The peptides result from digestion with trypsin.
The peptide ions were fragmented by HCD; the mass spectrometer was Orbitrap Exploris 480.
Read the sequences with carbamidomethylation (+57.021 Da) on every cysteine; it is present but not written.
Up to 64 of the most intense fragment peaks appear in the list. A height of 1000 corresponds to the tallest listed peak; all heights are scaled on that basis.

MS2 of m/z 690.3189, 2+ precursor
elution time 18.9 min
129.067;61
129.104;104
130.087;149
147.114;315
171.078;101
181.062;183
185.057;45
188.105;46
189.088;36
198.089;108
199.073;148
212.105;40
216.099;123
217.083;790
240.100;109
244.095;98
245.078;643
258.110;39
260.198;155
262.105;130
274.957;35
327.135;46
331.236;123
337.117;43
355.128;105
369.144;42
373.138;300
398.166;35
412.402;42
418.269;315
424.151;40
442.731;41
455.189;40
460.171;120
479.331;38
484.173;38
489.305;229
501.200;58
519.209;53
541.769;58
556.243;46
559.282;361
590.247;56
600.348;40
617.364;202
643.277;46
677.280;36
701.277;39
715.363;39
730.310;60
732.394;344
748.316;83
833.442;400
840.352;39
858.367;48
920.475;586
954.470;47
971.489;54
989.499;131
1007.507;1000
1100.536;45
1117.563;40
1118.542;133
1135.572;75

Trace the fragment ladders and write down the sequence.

Precursor record: m/z 690.3189 | charge 2+ | neutral mass 1378.623 Da.

y series, C-terminal end first, starting from the mass of water plus a proton (19.018):
y1 147.114: +128.096 = K
y2 260.198: +113.084 = L/I
y3 331.236: +71.038 = A
y4 418.269: +87.033 = S
y5 489.305: +71.036 = A
y6 617.364: +128.059 = Q
y7 732.394: +115.030 = D
y8 833.442: +101.048 = T
y9 920.475: +87.033 = S
y10 1007.507: +87.032 = S
y11 1135.572: +128.065 = Q
Remaining mass between the last y ion and MH+: 244.06 = tentatively D + E, order unknown

Take a proton (1.007) as the start and read the b series from the N-terminus:
b2 245.078: +244.071 = tentatively D + E, or M(+15.99) + P, order unknown
b3 373.138: +128.060 = Q
b4 460.171: +87.033 = S

Result: [244.071 Da]QSSTDQASALK, incomplete where a mass is shown. Mass does not tell L from I, so L stands for either.

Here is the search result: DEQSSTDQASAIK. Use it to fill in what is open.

244.071 Da is DE, whose residues add up to 244.070.
The peptide's calculated mass is 1378.621 Da.

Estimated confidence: 99%
Peak assignments: 129.104 y1-H2O, 130.087 y1-NH3, 147.114 y1, 171.078 int. ST-H2O, 188.105 int. QS-CO, 189.088 int. ST, 198.089 int. QS-H2O, 216.099 int. QS, 217.083 a2, 240.100 int. EQ-H2O, 244.095 int. DQ, 245.078 b2, 258.110 int. EQ, 260.198 y2, 331.236 y3, 355.128 b3-H2O, 373.138 b3, 418.269 y4, 460.171 b4, 489.305 y5, 559.282 y11-H2O++, 617.364 y6, 715.363 y7-NH3, 732.394 y7, 833.442 y8, 920.475 y9, 989.499 y10-H2O, 1007.507 y10, 1117.563 y11-H2O, 1118.542 y11-NH3, 1135.572 y11